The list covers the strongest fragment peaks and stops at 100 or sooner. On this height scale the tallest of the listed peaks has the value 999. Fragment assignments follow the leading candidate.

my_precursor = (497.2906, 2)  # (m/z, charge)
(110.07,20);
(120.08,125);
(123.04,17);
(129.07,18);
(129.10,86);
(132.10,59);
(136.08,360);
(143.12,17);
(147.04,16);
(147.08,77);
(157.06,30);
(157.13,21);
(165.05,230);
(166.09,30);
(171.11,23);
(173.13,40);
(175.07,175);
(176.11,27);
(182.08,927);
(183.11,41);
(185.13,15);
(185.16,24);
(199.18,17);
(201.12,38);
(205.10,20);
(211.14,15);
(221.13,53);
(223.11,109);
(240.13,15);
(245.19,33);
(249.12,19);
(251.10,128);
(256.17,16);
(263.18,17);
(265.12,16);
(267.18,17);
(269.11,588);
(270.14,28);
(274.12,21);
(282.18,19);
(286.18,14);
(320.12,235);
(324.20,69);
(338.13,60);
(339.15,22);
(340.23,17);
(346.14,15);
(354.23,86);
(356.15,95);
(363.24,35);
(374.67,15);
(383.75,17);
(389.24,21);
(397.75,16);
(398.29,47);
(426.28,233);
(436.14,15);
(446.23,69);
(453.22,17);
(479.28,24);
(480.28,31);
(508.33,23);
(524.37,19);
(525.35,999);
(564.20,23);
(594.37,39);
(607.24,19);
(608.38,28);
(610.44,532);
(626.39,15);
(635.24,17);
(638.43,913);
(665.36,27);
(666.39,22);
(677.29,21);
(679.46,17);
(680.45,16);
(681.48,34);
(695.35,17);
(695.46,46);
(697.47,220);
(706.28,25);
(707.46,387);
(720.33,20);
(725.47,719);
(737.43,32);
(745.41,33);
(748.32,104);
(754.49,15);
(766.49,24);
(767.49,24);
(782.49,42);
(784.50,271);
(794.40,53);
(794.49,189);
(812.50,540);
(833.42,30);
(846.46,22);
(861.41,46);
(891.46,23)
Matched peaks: imm(Y) = 136.08; int IG-28 = 143.12; int SS-28 = 147.08; int SS-18 = 157.06; int IG = 171.11; int IS-28 = 173.13; int SS = 175.07; y1 = 182.08; int IS-18 = 183.11; int IS = 201.12; y2-18 = 251.10; int GVV = 256.17; b5^2 = 263.18; y2 = 269.11; y3-18 = 338.13; b7-18^2 = 354.23; y3 = 356.15; b7^2 = 363.24; b8-18^2 = 397.75; a4 = 398.29; b4 = 426.28; b5-17 = 508.33; b5 = 525.35; a6 = 610.44; b6 = 638.43; a7 = 697.47; b7-18 = 707.46; b7 = 725.47; a8 = 784.50; b8-18 = 794.49; b8 = 812.50
Interpretation: RIGVVISSY
ID confidence: 0.99
Mods: none | Calculated monoisotopic mass: 992.5655 Da | Explained intensity: 76% | Cleavages seen: 5 of 8 | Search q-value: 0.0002 | Protein match: Tensin-3 (TNS3, Q68CZ2) | Position in protein: 113-121 | Species: Homo sapiens | Neutral mass: 992.567 Da | Residues the ladder does not order: R1-V4

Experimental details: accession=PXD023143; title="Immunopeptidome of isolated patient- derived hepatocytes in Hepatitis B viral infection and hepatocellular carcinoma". Origin (species): Homo sapiens. Experimental condition: extract: HLA-I bound peptides (immunoprecipitation). Take into account that no protease digestion was applied to these peptides. Acquisition details: instrument Orbitrap Fusion Lumos, fragmentation HCD.